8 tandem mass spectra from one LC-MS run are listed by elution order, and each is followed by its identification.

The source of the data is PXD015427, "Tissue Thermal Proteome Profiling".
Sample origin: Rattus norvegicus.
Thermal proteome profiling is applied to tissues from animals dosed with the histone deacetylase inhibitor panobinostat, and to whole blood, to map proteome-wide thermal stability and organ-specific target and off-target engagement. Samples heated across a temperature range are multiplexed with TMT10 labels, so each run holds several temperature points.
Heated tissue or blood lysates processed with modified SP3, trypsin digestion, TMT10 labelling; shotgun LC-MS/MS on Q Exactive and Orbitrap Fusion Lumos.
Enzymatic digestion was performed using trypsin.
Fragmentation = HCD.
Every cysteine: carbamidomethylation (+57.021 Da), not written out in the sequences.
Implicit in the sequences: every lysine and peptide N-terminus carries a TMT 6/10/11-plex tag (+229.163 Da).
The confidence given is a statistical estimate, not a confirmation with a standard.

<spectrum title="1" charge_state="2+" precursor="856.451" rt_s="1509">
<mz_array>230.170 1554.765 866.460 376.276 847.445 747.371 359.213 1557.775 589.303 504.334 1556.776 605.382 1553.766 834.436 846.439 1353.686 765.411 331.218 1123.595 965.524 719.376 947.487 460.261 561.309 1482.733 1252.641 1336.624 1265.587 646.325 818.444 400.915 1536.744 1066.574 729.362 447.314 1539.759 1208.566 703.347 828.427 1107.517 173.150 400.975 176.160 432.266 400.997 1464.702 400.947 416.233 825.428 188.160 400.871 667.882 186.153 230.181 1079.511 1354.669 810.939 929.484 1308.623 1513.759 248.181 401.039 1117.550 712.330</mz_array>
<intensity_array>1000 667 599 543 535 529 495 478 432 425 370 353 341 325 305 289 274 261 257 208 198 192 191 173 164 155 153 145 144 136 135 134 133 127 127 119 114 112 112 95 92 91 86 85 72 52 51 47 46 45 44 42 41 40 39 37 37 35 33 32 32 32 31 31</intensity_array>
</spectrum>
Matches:
#1 ETEGTVTCTGAK: 99%
Calculated monoisotopic mass: 1710.8864 Da
Protein match: Biorientation of chromosomes in cell division 1-like 1 (Bod1l1, M0RC54)
Measured neutral mass: 1710.887 Da
Annotation: 230.170 = cleaved tag | 331.218 = a1 | 359.213 = b1 | 376.276 = y1 | 432.266 = a2 | 447.314 = y2 | 460.261 = b2 | 504.334 = y3 | 561.309 = a3 | 589.303 = b3 | 605.382 = y4 | 646.325 = b4 | 719.376 = a5 | 729.362 = b5-H2O | 747.371 = b5 | 765.411 = y5 | 818.444 = a6 | 828.427 = b6-H2O | 846.439 = b6 | 847.445 = parent-H2O^2 | 866.460 = y6 | 929.484 = b7-H2O | 947.487 = b7 | 965.524 = y7 | 1066.574 = y8 | 1107.517 = b8 | 1123.595 = y9 | 1208.566 = b9 | 1252.641 = y10 | 1265.587 = b10 | 1308.623 = a11 | 1336.624 = b11 | 1353.686 = y11

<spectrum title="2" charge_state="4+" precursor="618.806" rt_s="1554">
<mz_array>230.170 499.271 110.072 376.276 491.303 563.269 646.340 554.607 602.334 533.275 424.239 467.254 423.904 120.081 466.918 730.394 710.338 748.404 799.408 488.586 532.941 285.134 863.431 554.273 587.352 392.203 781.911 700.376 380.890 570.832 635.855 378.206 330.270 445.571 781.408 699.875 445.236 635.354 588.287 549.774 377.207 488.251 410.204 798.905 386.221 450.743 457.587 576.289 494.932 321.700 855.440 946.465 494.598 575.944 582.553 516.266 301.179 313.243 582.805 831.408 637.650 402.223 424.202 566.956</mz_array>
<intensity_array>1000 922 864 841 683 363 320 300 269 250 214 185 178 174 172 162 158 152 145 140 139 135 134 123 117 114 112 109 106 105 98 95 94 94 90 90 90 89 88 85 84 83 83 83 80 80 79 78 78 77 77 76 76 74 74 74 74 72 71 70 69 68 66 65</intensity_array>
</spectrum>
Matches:
#1 M[+15.9949]ADFHKEEM[+15.9949]DEQDK: 98%
Calculated monoisotopic mass: 2471.1917 Da
Measured neutral mass: 2471.195 Da
Annotation: 110.072 = immonium H | 120.081 = immonium F | 230.170 = cleaved tag | 301.179 = y3-H2O^2 | 376.276 = y1 | 377.207 = b1 | 402.223 = b6^3 | 424.202 = b5^2 | 445.236 = b7^3 | 445.571 = b7^3 isotope | 488.251 = b8^3 | 488.586 = b8^3 isotope | 491.303 = y2 | 499.271 = b3-CH4SO | 563.269 = b3 | 602.334 = y3-NH3 | 646.340 = b4-CH4SO | 710.338 = b4 | 730.394 = y4-H2O | 748.404 = y4 | 863.431 = y5 | 946.465 = y11-H2O^2

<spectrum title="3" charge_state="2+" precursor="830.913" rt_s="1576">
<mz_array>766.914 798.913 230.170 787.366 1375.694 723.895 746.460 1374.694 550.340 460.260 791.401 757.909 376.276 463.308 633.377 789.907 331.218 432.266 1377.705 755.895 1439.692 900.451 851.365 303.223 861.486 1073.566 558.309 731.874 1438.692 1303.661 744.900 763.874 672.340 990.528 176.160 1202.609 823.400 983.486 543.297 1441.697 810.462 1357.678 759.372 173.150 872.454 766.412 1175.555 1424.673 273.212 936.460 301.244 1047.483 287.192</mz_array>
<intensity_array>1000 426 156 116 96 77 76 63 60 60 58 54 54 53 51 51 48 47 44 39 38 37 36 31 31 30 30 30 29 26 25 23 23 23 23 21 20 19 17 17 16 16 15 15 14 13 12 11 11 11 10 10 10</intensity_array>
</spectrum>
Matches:
#1 TEM[+15.9949]EDLM[+15.9949]SSK: 90%
Calculated monoisotopic mass: 1659.8101 Da
Protein match: Myosin-9 (Myh9, Q62812)
Measured neutral mass: 1659.811 Da
Annotation: 230.170 = cleaved tag | 303.223 = a1 | 331.218 = b1 | 376.276 = y1 | 432.266 = a2 | 460.260 = b2 | 463.308 = y2 | 543.297 = b3-CH4SO | 550.340 = y3 | 633.377 = y4-CH4SO | 672.340 = b4-CH4SO | 746.460 = y5-CH4SO | 787.366 = b5-CH4SO | 798.913 = parent-CH4SO^2 | 810.462 = y5 | 851.365 = b5 | 861.486 = y6-CH4SO | 900.451 = b6-CH4SO | 990.528 = y7-CH4SO | 1047.483 = b7-CH4SO

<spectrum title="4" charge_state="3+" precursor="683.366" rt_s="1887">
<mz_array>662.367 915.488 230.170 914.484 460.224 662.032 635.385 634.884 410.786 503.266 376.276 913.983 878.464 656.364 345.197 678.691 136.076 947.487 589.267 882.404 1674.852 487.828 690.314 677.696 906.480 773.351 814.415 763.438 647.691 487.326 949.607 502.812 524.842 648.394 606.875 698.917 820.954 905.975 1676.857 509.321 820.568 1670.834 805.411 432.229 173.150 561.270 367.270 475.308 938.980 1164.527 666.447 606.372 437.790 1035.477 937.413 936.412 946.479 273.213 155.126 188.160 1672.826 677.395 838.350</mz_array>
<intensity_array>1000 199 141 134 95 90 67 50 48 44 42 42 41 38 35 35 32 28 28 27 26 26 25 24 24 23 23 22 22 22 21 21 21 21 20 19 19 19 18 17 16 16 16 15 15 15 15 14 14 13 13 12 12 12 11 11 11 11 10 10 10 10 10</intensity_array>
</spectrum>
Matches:
#1 DDETM[+15.9949]YVESKK: 99%
Calculated monoisotopic mass: 2047.0752 Da
Measured neutral mass: 2047.076 Da
Annotation: 136.076 = immonium Y | 230.170 = cleaved tag | 345.197 = b1 | 367.270 = y2^2 | 376.276 = y1 | 410.786 = y3^2 | 432.229 = a2 | 460.224 = b2 | 475.308 = y4^2 | 524.842 = y5^2 | 561.270 = a3 | 589.267 = b3 | 606.372 = y6^2 | 662.032 = parent-CH4SO^3 | 677.696 = parent-NH3^3 | 690.314 = b4 | 773.351 = b5-CH4SO | 820.568 = y3 | 936.412 = b6-CH4SO | 937.413 = b6-CH4SO isotope | 949.607 = y4 | 1035.477 = b7-CH4SO | 1164.527 = b8-CH4SO | 1672.826 = b10

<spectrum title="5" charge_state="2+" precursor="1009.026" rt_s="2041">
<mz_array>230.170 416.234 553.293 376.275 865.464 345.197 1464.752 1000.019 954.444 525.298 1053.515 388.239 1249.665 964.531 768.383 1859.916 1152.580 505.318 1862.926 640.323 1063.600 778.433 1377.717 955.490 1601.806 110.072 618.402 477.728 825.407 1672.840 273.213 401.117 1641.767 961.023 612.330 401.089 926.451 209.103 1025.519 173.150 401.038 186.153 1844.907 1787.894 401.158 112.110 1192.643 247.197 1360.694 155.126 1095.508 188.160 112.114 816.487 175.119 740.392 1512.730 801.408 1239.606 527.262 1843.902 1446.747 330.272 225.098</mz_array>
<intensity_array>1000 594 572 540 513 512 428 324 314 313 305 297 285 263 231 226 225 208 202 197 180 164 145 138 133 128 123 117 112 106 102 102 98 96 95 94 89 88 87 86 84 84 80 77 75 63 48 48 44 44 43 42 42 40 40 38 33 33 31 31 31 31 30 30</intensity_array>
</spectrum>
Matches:
#1 DAHSQGEVVSCLEK: 99%
Calculated monoisotopic mass: 2016.0352 Da
Protein match: Golgi apparatus protein 1 (Glg1, Q62638)
Measured neutral mass: 2016.037 Da
Annotation: 110.072 = immonium H | 209.103 = int AH | 225.098 = int HS | 230.170 = cleaved tag | 345.197 = b1 | 376.275 = y1 | 388.239 = a2 | 416.234 = b2 | 477.728 = b7^2 | 505.318 = y2 | 525.298 = a3 | 527.262 = b8^2 | 553.293 = b3 | 612.330 = a4 | 618.402 = y3 | 640.323 = b4 | 740.392 = a5 | 768.383 = b5 | 778.433 = y4 | 801.408 = y12^2 | 825.407 = b6 | 865.464 = y5 | 926.451 = a7 | 954.444 = b7 | 964.531 = y6 | 1000.019 = parent-H2O^2 | 1025.519 = a8 | 1053.515 = b8 | 1063.600 = y7 | 1152.580 = b9 | 1192.643 = y8 | 1239.606 = b10 | 1249.665 = y9 | 1360.694 = y10-NH3 | 1377.717 = y10 | 1446.747 = y11-H2O | 1464.752 = y11 | 1512.730 = b12 | 1601.806 = y12 | 1641.767 = b13 | 1672.840 = y13

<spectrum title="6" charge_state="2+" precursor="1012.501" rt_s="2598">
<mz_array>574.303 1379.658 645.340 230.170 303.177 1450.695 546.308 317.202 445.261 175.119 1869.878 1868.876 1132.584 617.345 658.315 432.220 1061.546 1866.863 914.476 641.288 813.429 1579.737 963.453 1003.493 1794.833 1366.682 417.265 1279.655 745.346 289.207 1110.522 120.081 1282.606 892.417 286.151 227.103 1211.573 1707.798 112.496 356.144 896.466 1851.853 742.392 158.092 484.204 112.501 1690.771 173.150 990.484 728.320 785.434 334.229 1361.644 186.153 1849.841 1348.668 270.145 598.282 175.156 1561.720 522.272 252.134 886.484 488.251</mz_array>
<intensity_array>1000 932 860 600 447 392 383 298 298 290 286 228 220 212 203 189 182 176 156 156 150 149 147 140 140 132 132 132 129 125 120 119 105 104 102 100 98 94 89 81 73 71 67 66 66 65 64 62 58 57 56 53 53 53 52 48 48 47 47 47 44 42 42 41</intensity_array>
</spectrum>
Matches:
#1 SQEAPATFAFSPEEQR: 99%
Calculated monoisotopic mass: 2022.9850 Da
Protein match: hyaluronoglucosaminidase (Cemip2, A0A0G2JZA7)
Measured neutral mass: 2022.987 Da
Annotation: 120.081 = immonium F | 158.092 = y1-NH3 | 175.119 = y1 | 227.103 = int PE | 230.170 = cleaved tag | 252.134 = int PAT-H2O | 270.145 = int PAT | 286.151 = y2-NH3 | 289.207 = a1 | 303.177 = y2 | 317.202 = b1 | 356.144 = int PEE | 417.265 = a2 | 432.220 = y3 | 445.261 = b2 | 484.204 = int PEEQ | 488.251 = int PATFA | 546.308 = a3 | 574.303 = b3 | 617.345 = a4 | 641.288 = y5-NH3 | 645.340 = b4 | 658.315 = y5 | 728.320 = y6-NH3 | 742.392 = b5 | 745.346 = y6 | 785.434 = a6 | 813.429 = b6 | 886.484 = a7 | 892.417 = y7 | 896.466 = b7-H2O | 914.476 = b7 | 963.453 = y8 | 1003.493 = parent-H2O^2 | 1061.546 = b8 | 1110.522 = y9 | 1132.584 = b9 | 1211.573 = y10 | 1279.655 = b10 | 1282.606 = y11 | 1348.668 = b11-H2O | 1361.644 = y12-H2O | 1366.682 = b11 | 1379.658 = y12 | 1450.695 = y13 | 1561.720 = y14-H2O | 1579.737 = y14 | 1690.771 = y15-NH3 | 1707.798 = y15

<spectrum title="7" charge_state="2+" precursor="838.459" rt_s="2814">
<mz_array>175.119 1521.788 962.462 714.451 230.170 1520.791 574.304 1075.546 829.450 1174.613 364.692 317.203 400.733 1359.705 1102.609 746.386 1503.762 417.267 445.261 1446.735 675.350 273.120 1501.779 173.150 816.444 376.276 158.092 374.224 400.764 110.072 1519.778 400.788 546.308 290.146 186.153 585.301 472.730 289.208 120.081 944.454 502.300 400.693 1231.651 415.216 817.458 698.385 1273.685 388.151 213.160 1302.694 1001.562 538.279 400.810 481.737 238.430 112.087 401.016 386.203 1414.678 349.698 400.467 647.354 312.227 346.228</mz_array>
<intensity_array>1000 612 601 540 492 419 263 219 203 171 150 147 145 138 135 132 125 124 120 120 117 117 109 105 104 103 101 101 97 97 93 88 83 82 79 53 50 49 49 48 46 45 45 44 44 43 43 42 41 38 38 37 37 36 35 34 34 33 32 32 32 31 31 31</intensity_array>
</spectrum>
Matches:
#1 SGAETATDLVVLDR: 99%
Calculated monoisotopic mass: 1674.8991 Da
Protein match: Endoribonuclease Dicer (Dicer1, A6JER2)
Measured neutral mass: 1674.903 Da
Annotation: 112.087 = immonium R-NH3 | 158.092 = y1-NH3 | 175.119 = y1 | 213.160 = int LV | 230.170 = cleaved tag | 273.120 = y2-NH3 | 289.208 = a1 | 290.146 = y2 | 312.227 = int LVV | 317.203 = b1 | 346.228 = a2 | 374.224 = b2 | 386.203 = y3-NH3 | 417.267 = a3 | 445.261 = b3 | 502.300 = y4 | 546.308 = a4 | 574.304 = b4 | 647.354 = a5 | 675.350 = b5 | 714.451 = y6 | 746.386 = b6 | 829.450 = parent-H2O^2 | 944.454 = b8-H2O | 962.462 = b8 | 1001.562 = y9 | 1075.546 = b9 | 1102.609 = y10 | 1174.613 = b10 | 1231.651 = y11 | 1273.685 = b11 | 1302.694 = y12 | 1359.705 = y13

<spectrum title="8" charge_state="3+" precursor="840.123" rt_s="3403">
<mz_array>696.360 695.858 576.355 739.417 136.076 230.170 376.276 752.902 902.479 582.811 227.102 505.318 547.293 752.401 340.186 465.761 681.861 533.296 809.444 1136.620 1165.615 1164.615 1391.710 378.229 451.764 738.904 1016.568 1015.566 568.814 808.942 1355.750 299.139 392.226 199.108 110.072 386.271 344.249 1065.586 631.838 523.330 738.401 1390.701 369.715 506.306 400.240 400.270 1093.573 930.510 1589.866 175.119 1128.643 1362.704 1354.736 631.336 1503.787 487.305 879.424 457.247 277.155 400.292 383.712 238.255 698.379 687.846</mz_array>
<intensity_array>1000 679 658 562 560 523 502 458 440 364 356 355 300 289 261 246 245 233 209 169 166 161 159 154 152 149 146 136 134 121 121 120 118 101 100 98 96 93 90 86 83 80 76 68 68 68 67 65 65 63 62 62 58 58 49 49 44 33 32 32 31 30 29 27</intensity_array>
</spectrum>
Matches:
#1 RHPYFYAPELLYYAEK: 99%
Calculated monoisotopic mass: 2517.3462 Da
Protein match: Albumin (Alb, P02770)
Measured neutral mass: 2517.347 Da
Annotation: 110.072 = immonium H | 136.076 = immonium Y | 199.108 = int PE-CO | 227.102 = int PE | 230.170 = cleaved tag | 277.155 = int LY | 340.186 = int PEL | 376.276 = y1 | 383.712 = b4-NH3^2 | 386.271 = b1 | 392.226 = b4^2 | 457.247 = b5-NH3^2 | 465.761 = b5^2 | 487.305 = y2-H2O | 505.318 = y2 | 506.306 = b2-NH3 | 523.330 = b2 | 547.293 = b6^2 | 576.355 = y3 | 582.811 = b7^2 | 631.336 = b8^2 | 695.858 = b9^2 | 696.360 = b9^2 isotope | 739.417 = y4 | 752.401 = b10^2 | 752.902 = b10^2 isotope | 808.942 = b11^2 | 809.444 = b11^2 isotope | 902.479 = y5 | 930.510 = b5 | 1015.566 = y6 | 1016.568 = y6 isotope | 1065.586 = a6 | 1093.573 = b6 | 1128.643 = y7 | 1136.620 = a7 | 1164.615 = b7 | 1165.615 = b7 isotope | 1354.736 = y9 | 1390.701 = b9 | 1503.787 = b10